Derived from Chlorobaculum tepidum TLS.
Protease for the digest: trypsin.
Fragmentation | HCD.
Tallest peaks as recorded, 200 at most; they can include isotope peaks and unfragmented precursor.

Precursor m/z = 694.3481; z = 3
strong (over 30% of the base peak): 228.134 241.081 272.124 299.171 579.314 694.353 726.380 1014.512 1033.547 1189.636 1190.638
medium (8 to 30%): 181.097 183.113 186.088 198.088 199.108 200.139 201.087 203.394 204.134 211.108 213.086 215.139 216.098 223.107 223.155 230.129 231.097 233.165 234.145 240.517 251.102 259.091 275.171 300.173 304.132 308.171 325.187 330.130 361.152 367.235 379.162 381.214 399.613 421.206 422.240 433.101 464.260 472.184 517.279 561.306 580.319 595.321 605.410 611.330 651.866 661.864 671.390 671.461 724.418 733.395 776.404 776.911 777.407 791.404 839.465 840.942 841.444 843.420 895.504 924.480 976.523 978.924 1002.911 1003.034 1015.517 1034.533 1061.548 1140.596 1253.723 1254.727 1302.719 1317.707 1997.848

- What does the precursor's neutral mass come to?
  Multiplying (m/z − 1.00728) by 3 gives a neutral mass of 2080.022 Da.

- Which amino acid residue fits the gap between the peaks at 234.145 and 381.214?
  A gap of 147.069 fits phenylalanine (F), residue mass 147.068.

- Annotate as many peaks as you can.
  y2 (234.145); y3 (381.214); y5 (579.314); y6 (726.380); y7 (839.465); y8 (976.523); y9 (1033.547); y9 2+ (517.279); y11 (1189.636); y11 2+ (595.321); y12 (1302.719); y12 2+ (651.866); y13 2+ (733.395); y14 2+ (776.911); y16 2+ (840.942); b3 (272.124); y5-H2O (561.306); prec 3+ (694.353); internal-GAS-H2O (198.088); internal-GAS (216.098); internal-GHI (308.171); internal-AEE (330.130); internal-GASY (379.162); internal-SYIG (421.206); y5 isotope (580.319); y14 2+ isotope (777.407); y16 2+ isotope (841.444); y11 isotope (1190.638)

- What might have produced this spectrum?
  AAEEGASYIGVGHIFPTFSK
Posterior probability: 0.99
Other contenders: n/a

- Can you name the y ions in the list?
  y2, y3, y5, y6, y7, y8, y9, y11, y12, y13, y14 and y16.

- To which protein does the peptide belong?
  Thiamine-phosphate synthase (thiE, Q8KD79), residues 115 to 134.

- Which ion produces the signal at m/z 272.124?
  m/z 272.124 is identified as b3, representing the first 3 residues (AAE), charge 1+.